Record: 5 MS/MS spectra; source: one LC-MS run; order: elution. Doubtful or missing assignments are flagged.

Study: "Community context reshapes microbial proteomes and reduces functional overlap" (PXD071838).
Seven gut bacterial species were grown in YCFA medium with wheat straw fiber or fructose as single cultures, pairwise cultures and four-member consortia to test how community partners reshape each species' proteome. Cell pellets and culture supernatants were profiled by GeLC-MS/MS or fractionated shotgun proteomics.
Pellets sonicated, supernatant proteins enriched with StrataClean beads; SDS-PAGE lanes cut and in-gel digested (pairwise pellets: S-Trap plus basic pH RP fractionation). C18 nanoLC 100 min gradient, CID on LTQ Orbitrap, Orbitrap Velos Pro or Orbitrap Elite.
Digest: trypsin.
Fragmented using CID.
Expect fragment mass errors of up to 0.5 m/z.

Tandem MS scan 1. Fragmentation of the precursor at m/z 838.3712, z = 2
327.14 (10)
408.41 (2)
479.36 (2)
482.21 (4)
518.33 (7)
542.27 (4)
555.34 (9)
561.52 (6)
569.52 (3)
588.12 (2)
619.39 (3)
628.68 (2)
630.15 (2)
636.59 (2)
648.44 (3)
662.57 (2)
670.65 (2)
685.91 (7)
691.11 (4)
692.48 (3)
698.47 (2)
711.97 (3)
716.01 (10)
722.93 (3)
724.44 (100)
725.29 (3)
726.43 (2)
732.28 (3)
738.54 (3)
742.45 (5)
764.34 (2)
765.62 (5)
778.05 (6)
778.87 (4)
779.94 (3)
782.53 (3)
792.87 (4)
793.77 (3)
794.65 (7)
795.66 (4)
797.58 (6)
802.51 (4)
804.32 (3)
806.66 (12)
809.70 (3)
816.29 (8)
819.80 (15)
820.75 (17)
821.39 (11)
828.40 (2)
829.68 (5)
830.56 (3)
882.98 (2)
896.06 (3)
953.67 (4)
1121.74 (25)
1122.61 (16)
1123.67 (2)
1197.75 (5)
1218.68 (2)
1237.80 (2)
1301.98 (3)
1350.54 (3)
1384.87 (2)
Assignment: LDPNDPAAQM(+15.99)QNSMK
ID confidence: 75%
Not ruled out: something unlisted [25%]
Interpreted peaks:
327.14 (10) [unknown]
408.41 (2) [unknown]
479.36 (2) [y4]
482.21 (4) [unknown]
518.33 (7) [unknown]
542.27 (4) [unknown]
555.34 (9) [b5]
561.52 (6) [unknown]
569.52 (3) [unknown]
588.12 (2) [unknown]
619.39 (3) [unknown]
628.68 (2) [unknown]
630.15 (2) [unknown]
636.59 (2) [unknown]
648.44 (3) [unknown]
662.57 (2) [unknown]
670.65 (2) [unknown]
685.91 (7) [unknown]
691.11 (4) [unknown]
692.48 (3) [unknown]
698.47 (2) [unknown]
711.97 (3) [unknown]
716.01 (10) [unknown]
722.93 (3) [unknown]
724.44 (100) [y13++]
725.29 (3) [unknown]
726.43 (2) [unknown]
732.28 (3) [unknown]
738.54 (3) [unknown]
742.45 (5) [unknown]
764.34 (2) [unknown]
765.62 (5) [unknown]
778.05 (6) [unknown]
778.87 (4) [unknown]
779.94 (3) [unknown]
782.53 (3) [unknown]
792.87 (4) [unknown]
793.77 (3) [unknown]
794.65 (7) [b8]
795.66 (4) [b8 isotope]
797.58 (6) [unknown]
802.51 (4) [unknown]
804.32 (3) [unknown]
806.66 (12) [unknown]
809.70 (3) [unknown]
816.29 (8) [unknown]
819.80 (15) [unknown]
820.75 (17) [unknown]
821.39 (11) [unknown]
828.40 (2) [unknown]
829.68 (5) [unknown]
830.56 (3) [unknown]
882.98 (2) [unknown]
896.06 (3) [unknown]
953.67 (4) [y8]
1121.74 (25) [y10]
1122.61 (16) [y10 isotope]
1123.67 (2) [unknown]
1197.75 (5) [b11]
1218.68 (2) [y11-H2O]
1237.80 (2) [unknown]
1301.98 (3) [unknown]
1350.54 (3) [unknown]
1384.87 (2) [unknown]

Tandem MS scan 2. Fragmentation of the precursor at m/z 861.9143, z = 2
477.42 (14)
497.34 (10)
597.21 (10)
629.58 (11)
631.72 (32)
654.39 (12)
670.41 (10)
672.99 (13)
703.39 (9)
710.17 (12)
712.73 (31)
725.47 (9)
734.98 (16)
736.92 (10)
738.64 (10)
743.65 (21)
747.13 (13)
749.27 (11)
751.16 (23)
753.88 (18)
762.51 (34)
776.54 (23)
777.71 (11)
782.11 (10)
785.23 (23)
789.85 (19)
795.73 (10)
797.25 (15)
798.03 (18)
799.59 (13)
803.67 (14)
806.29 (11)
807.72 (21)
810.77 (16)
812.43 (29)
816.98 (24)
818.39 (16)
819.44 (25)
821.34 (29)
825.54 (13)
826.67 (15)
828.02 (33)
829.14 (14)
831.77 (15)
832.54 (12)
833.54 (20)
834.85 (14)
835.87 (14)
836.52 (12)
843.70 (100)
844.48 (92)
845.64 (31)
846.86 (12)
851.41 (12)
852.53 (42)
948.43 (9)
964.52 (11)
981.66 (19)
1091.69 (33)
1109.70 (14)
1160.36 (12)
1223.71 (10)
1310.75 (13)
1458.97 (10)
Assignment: AEVLSNEDLM(+15.99)QSAATK
ID confidence: 90%
Protein's organism: Butyrivibrio fibrisolvens
Interpreted peaks:
477.42 (14) [y5]
497.34 (10) [unknown]
597.21 (10) [b6-NH3]
629.58 (11) [unknown]
631.72 (32) [unknown]
654.39 (12) [unknown]
670.41 (10) [unknown]
672.99 (13) [unknown]
703.39 (9) [unknown]
710.17 (12) [unknown]
712.73 (31) [y13++]
725.47 (9) [b7-H2O]
734.98 (16) [unknown]
736.92 (10) [unknown]
738.64 (10) [unknown]
743.65 (21) [unknown]
747.13 (13) [unknown]
749.27 (11) [unknown]
751.16 (23) [unknown]
753.88 (18) [unknown]
762.51 (34) [unknown]
776.54 (23) [unknown]
777.71 (11) [unknown]
782.11 (10) [unknown]
785.23 (23) [unknown]
789.85 (19) [unknown]
795.73 (10) [unknown]
797.25 (15) [unknown]
798.03 (18) [unknown]
799.59 (13) [unknown]
803.67 (14) [unknown]
806.29 (11) [unknown]
807.72 (21) [unknown]
810.77 (16) [unknown]
812.43 (29) [unknown]
816.98 (24) [unknown]
818.39 (16) [unknown]
819.44 (25) [unknown]
821.34 (29) [unknown]
825.54 (13) [unknown]
826.67 (15) [y15++]
828.02 (33) [unknown]
829.14 (14) [unknown]
831.77 (15) [unknown]
832.54 (12) [unknown]
833.54 (20) [unknown]
834.85 (14) [unknown]
835.87 (14) [unknown]
836.52 (12) [unknown]
843.70 (100) [unknown]
844.48 (92) [unknown]
845.64 (31) [unknown]
846.86 (12) [unknown]
851.41 (12) [unknown]
852.53 (42) [precursor-H2O++]
948.43 (9) [unknown]
964.52 (11) [unknown]
981.66 (19) [unknown]
1091.69 (33) [unknown]
1109.70 (14) [y10]
1160.36 (12) [unknown]
1223.71 (10) [y11]
1310.75 (13) [y12]
1458.97 (10) [unknown]

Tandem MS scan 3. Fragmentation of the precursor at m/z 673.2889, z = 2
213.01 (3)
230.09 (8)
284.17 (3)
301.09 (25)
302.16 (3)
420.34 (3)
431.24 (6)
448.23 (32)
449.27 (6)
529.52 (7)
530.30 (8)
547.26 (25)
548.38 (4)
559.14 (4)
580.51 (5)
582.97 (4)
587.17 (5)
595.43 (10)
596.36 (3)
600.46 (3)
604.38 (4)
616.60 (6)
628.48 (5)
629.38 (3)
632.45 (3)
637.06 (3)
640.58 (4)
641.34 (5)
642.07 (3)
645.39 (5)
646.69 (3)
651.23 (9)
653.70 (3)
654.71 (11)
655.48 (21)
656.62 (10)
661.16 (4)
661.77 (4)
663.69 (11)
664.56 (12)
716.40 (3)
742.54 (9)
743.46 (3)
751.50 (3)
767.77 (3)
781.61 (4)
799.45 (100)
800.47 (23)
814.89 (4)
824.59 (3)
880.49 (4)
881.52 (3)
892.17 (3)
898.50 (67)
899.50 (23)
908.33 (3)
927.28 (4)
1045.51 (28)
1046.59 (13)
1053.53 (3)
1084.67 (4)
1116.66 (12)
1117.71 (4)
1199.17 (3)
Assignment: NDAFVGFM(+15.99)GEDK
ID confidence: 99%
Protein's organism: Butyrivibrio fibrisolvens
Interpreted peaks:
213.01 (3) [b2-NH3]
230.09 (8) [b2]
284.17 (3) [b3-NH3]
301.09 (25) [b3]
302.16 (3) [unknown]
420.34 (3) [a4]
431.24 (6) [unknown]
448.23 (32) [y4 or b4]
449.27 (6) [unknown]
529.52 (7) [unknown]
530.30 (8) [b5-NH3]
547.26 (25) [b5]
548.38 (4) [b5 isotope]
559.14 (4) [unknown]
580.51 (5) [unknown]
582.97 (4) [unknown]
587.17 (5) [unknown]
595.43 (10) [y5]
596.36 (3) [y5 isotope]
600.46 (3) [unknown]
604.38 (4) [b6]
616.60 (6) [unknown]
628.48 (5) [unknown]
629.38 (3) [unknown]
632.45 (3) [unknown]
637.06 (3) [unknown]
640.58 (4) [unknown]
641.34 (5) [unknown]
642.07 (3) [unknown]
645.39 (5) [unknown]
646.69 (3) [unknown]
651.23 (9) [unknown]
653.70 (3) [unknown]
654.71 (11) [unknown]
655.48 (21) [unknown]
656.62 (10) [unknown]
661.16 (4) [unknown]
661.77 (4) [unknown]
663.69 (11) [unknown]
664.56 (12) [precursor-H2O++]
716.40 (3) [unknown]
742.54 (9) [y6]
743.46 (3) [y6 isotope]
751.50 (3) [b7]
767.77 (3) [unknown]
781.61 (4) [unknown]
799.45 (100) [y7]
800.47 (23) [y7 isotope]
814.89 (4) [unknown]
824.59 (3) [unknown]
880.49 (4) [unknown]
881.52 (3) [unknown]
892.17 (3) [unknown]
898.50 (67) [y8]
899.50 (23) [y8 isotope]
908.33 (3) [unknown]
927.28 (4) [unknown]
1045.51 (28) [y9]
1046.59 (13) [y9 isotope]
1053.53 (3) [unknown]
1084.67 (4) [b10]
1116.66 (12) [y10]
1117.71 (4) [y10 isotope]
1199.17 (3) [unknown]

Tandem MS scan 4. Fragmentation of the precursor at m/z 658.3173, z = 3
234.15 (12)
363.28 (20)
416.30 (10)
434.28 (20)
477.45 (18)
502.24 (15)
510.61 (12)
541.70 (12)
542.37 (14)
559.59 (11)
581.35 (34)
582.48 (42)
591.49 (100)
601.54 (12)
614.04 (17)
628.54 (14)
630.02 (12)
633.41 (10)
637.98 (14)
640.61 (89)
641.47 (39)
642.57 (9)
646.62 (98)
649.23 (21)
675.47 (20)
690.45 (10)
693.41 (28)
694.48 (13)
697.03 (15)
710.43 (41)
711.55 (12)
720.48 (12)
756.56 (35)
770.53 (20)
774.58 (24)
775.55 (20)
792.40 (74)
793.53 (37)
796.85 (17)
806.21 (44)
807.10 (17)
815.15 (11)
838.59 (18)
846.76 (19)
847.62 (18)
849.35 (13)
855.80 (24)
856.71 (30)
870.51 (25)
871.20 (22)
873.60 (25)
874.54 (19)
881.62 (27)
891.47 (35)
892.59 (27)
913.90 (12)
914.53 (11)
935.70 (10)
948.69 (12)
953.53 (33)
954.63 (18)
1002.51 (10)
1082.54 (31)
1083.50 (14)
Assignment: VYTTEVVVEDQEFAESK
ID confidence: 99%
Protein's organism: Butyrivibrio fibrisolvens
Interpreted peaks:
234.15 (12) [y2]
363.28 (20) [y3]
416.30 (10) [y4-H2O]
434.28 (20) [y4]
477.45 (18) [y8++]
502.24 (15) [unknown]
510.61 (12) [unknown]
541.70 (12) [y9++]
542.37 (14) [unknown]
559.59 (11) [unknown]
581.35 (34) [y5]
582.48 (42) [unknown]
591.49 (100) [y10++]
601.54 (12) [unknown]
614.04 (17) [unknown]
628.54 (14) [unknown]
630.02 (12) [unknown]
633.41 (10) [unknown]
637.98 (14) [unknown]
640.61 (89) [y11++]
641.47 (39) [unknown]
642.57 (9) [unknown]
646.62 (98) [unknown]
649.23 (21) [unknown]
675.47 (20) [unknown]
690.45 (10) [y12++]
693.41 (28) [b6]
694.48 (13) [b6 isotope]
697.03 (15) [b12++]
710.43 (41) [y6]
711.55 (12) [y6 isotope]
720.48 (12) [unknown]
756.56 (35) [unknown]
770.53 (20) [b13++]
774.58 (24) [unknown]
775.55 (20) [unknown]
792.40 (74) [b7]
793.53 (37) [b7 isotope]
796.85 (17) [unknown]
806.21 (44) [b14++]
807.10 (17) [unknown]
815.15 (11) [unknown]
838.59 (18) [y7]
846.76 (19) [unknown]
847.62 (18) [unknown]
849.35 (13) [unknown]
855.80 (24) [unknown]
856.71 (30) [unknown]
870.51 (25) [b15++]
871.20 (22) [unknown]
873.60 (25) [unknown]
874.54 (19) [unknown]
881.62 (27) [unknown]
891.47 (35) [b8]
892.59 (27) [unknown]
913.90 (12) [b16++]
914.53 (11) [unknown]
935.70 (10) [unknown]
948.69 (12) [unknown]
953.53 (33) [y8]
954.63 (18) [y8 isotope]
1002.51 (10) [unknown]
1082.54 (31) [y9]
1083.50 (14) [y9 isotope]

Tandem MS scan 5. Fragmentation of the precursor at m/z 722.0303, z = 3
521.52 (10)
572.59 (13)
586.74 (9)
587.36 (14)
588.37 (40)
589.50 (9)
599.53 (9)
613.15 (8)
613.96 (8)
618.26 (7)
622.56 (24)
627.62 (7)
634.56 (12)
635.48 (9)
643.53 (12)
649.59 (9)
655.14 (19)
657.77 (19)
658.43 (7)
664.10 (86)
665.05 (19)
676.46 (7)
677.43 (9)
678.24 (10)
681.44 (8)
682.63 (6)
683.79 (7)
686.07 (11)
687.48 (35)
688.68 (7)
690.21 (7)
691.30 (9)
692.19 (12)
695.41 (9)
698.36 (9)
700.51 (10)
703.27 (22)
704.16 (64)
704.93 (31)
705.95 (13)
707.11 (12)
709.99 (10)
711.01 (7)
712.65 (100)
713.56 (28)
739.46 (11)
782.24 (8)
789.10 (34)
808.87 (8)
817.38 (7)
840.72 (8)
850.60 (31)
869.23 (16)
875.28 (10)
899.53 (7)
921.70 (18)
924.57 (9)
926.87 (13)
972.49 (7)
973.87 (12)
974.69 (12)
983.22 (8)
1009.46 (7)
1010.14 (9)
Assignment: AELKNTDDVDAAAYVGDVVAK
ID confidence: 99%
Protein's organism: Butyrivibrio fibrisolvens
Interpreted peaks:
521.52 (10) [unknown]
572.59 (13) [unknown]
586.74 (9) [unknown]
587.36 (14) [unknown]
588.37 (40) [y6]
589.50 (9) [y6 isotope]
599.53 (9) [unknown]
613.15 (8) [unknown]
613.96 (8) [unknown]
618.26 (7) [unknown]
622.56 (24) [b12++]
627.62 (7) [unknown]
634.56 (12) [unknown]
635.48 (9) [unknown]
643.53 (12) [unknown]
649.59 (9) [unknown]
655.14 (19) [unknown]
657.77 (19) [unknown]
658.43 (7) [unknown]
664.10 (86) [unknown]
665.05 (19) [unknown]
676.46 (7) [unknown]
677.43 (9) [unknown]
678.24 (10) [unknown]
681.44 (8) [unknown]
682.63 (6) [unknown]
683.79 (7) [unknown]
686.07 (11) [unknown]
687.48 (35) [y7]
688.68 (7) [y7 isotope]
690.21 (7) [unknown]
691.30 (9) [unknown]
692.19 (12) [unknown]
695.41 (9) [unknown]
698.36 (9) [unknown]
700.51 (10) [unknown]
703.27 (22) [unknown]
704.16 (64) [unknown]
704.93 (31) [unknown]
705.95 (13) [unknown]
707.11 (12) [unknown]
709.99 (10) [unknown]
711.01 (7) [unknown]
712.65 (100) [unknown]
713.56 (28) [unknown]
739.46 (11) [b14++]
782.24 (8) [unknown]
789.10 (34) [b15++]
808.87 (8) [unknown]
817.38 (7) [unknown]
840.72 (8) [unknown]
850.60 (31) [y8]
869.23 (16) [unknown]
875.28 (10) [b17++]
899.53 (7) [unknown]
921.70 (18) [y9]
924.57 (9) [b18++]
926.87 (13) [unknown]
972.49 (7) [unknown]
973.87 (12) [unknown]
974.69 (12) [unknown]
983.22 (8) [unknown]
1009.46 (7) [unknown]
1010.14 (9) [unknown]